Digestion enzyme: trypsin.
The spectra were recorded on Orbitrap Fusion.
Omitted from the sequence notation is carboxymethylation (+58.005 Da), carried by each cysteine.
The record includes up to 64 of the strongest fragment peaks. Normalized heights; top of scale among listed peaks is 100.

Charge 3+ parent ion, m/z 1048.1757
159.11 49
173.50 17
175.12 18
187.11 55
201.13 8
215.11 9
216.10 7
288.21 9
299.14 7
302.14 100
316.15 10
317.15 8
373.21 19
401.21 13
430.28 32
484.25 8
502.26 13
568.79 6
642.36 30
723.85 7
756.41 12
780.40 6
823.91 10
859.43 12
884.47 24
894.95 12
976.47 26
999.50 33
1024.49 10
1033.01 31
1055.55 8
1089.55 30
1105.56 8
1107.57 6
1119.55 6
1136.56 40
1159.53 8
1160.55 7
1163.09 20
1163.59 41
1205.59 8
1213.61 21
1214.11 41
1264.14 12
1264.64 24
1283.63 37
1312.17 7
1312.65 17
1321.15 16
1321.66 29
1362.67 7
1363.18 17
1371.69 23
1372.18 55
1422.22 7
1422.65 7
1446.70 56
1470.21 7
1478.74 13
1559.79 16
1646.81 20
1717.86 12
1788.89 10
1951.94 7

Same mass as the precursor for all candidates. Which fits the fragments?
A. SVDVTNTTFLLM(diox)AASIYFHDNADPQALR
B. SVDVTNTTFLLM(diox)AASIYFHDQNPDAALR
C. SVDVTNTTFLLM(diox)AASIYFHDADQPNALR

B

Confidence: good
Annotation:
159.11 → a_2
175.12 → y_1
187.11 → b_2
201.13 → int. VT
215.11 → int. VD
216.10 → int. TN
288.21 → y_2
299.14 → int. TNT-H2O
302.14 → b_3
316.15 → int. DVT
317.15 → int. TNT
373.21 → a_4
401.21 → b_4
430.28 → y_4
484.25 → b_5-H2O
502.26 → b_5
568.79 → y_10++
642.36 → y_6
723.85 → y_12++
756.41 → y_7
780.40 → y_13++
823.91 → y_14++
859.43 → y_15++
884.47 → y_8
894.95 → y_16++
976.47 → y_17++
999.50 → y_9
1024.49 → y_18-NH3++
1033.01 → y_18++
1089.55 → y_19++
1136.56 → y_10
1163.09 → y_20++
1163.59 → y_20++ isotope
1213.61 → y_21++
1214.11 → y_21++ isotope
1264.14 → y_22++
1264.64 → y_22++ isotope
1283.63 → y_11
1312.65 → y_23-NH3++
1321.15 → y_23++
1321.66 → y_23++ isotope
1362.67 → y_24-H2O++
1363.18 → y_24-NH3++
1371.69 → y_24++
1372.18 → y_24++ isotope
1446.70 → y_12
1470.21 → y_26-NH3++
1478.74 → y_26++
1559.79 → y_13
1646.81 → y_14
1717.86 → y_15
1788.89 → y_16
1951.94 → y_17